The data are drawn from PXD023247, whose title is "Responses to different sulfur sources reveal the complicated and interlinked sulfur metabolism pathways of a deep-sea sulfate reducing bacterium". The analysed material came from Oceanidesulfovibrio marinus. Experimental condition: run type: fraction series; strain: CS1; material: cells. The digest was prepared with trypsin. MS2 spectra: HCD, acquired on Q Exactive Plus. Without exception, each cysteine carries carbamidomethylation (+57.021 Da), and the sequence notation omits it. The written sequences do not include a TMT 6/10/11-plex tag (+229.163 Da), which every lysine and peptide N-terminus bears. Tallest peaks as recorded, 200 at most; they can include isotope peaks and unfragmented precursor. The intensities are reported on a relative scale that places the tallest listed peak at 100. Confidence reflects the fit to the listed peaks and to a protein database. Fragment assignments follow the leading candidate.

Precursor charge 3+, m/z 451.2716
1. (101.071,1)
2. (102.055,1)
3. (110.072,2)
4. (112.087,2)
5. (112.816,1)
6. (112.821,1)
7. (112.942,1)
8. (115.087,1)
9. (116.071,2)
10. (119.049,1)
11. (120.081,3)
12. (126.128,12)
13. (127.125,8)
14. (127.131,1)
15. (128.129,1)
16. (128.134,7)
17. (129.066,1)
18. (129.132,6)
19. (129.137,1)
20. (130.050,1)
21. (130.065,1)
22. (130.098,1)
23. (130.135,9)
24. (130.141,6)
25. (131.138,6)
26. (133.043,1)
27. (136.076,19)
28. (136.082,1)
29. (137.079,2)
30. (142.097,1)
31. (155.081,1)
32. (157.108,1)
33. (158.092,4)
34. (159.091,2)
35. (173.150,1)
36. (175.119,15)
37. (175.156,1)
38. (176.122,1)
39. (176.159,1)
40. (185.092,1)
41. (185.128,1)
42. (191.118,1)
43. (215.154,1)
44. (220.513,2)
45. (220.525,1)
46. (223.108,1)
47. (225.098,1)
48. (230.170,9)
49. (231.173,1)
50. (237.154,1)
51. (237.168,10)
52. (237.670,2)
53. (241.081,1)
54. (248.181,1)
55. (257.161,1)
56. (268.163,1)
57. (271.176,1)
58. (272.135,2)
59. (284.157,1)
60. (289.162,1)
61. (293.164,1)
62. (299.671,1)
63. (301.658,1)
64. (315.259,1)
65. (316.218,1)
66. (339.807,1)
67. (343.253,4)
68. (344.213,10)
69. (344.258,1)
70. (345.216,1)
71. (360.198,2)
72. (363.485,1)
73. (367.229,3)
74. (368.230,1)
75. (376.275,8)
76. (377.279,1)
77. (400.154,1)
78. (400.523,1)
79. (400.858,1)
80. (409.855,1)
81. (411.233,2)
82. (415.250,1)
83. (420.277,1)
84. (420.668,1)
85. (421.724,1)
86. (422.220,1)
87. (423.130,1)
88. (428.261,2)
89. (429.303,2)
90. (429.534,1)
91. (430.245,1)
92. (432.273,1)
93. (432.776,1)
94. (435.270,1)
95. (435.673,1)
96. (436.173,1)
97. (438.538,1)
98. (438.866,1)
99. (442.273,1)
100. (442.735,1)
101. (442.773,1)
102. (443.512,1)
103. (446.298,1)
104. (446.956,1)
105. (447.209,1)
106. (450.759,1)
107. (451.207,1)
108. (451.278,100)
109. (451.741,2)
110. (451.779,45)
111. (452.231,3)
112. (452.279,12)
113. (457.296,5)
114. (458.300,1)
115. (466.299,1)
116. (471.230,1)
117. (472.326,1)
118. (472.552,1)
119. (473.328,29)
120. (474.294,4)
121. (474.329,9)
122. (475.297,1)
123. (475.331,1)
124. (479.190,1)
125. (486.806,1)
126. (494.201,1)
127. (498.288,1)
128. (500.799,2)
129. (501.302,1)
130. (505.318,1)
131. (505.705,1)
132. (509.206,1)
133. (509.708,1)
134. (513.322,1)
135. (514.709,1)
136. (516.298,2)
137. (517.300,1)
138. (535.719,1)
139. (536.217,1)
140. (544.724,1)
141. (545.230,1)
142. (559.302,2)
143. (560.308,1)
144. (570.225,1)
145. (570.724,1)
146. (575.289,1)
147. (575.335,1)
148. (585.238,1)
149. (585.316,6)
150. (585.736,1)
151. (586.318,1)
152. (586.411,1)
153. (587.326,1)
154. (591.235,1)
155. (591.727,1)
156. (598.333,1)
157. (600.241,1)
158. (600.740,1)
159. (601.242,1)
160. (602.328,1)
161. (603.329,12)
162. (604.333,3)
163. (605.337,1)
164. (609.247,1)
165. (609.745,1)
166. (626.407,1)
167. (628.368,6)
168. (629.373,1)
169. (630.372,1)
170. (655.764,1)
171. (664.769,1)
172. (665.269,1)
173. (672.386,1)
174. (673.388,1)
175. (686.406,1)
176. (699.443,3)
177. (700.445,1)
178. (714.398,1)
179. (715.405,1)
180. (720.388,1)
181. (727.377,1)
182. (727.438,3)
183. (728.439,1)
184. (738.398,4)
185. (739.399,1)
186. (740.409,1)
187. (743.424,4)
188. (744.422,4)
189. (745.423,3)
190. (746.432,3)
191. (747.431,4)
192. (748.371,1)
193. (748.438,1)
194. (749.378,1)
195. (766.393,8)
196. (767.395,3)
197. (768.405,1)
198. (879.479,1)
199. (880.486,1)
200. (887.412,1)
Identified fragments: 376.275 -> y1 | 473.328 -> y2 | 237.168 -> y2++ | 586.411 -> y3 | 344.213 -> b2 | 415.250 -> b3 | 516.298 -> b4 | 603.329 -> b5 | 766.393 -> b6 | 879.479 -> b7 | 498.288 -> b4-H2O | 585.316 -> b5-H2O | 316.218 -> a2 | 575.335 -> a5 | 738.398 -> a6 | 101.071 -> internal-GA-CO | 129.066 -> internal-GA | 136.076 -> immonium Y | 230.170 -> tag ion | 126.128 -> reporter ion | 127.125 -> reporter ion | 127.131 -> reporter ion | 128.129 -> reporter ion | 128.134 -> reporter ion | 129.132 -> reporter ion | 129.137 -> reporter ion | 130.135 -> reporter ion | 130.141 -> reporter ion | 131.138 -> reporter ion | 137.079 -> immonium Y 13C | 231.173 -> tag ion 13C | 237.670 -> y2++ 13C | 345.216 -> b2 13C | 377.279 -> y1 13C | 474.329 -> y2 13C | 475.331 -> y2 13C2 | 517.300 -> b4 13C | 586.318 -> b5-H2O 13C | 587.326 -> b5-H2O 13C2 | 604.333 -> b5 13C | 605.337 -> b5 13C2 | 739.399 -> a6 13C | 740.409 -> a6 13C2 | 767.395 -> b6 13C | 768.405 -> b6 13C2 | 880.486 -> b7 13C
Putative peptide: GGATSYIPK
ID confidence: 0.99
Modified residues: only the fixed ones | Elemental formula: C56[13C]8H104N12[15N]2O17 | Calculated mass: 1350.7913 Da | Share of listed intensity explained: 38% | Taxon: Oceanidesulfovibrio marinus | Neutral mass: 1350.793 Da | Order taken from the database: G1-G2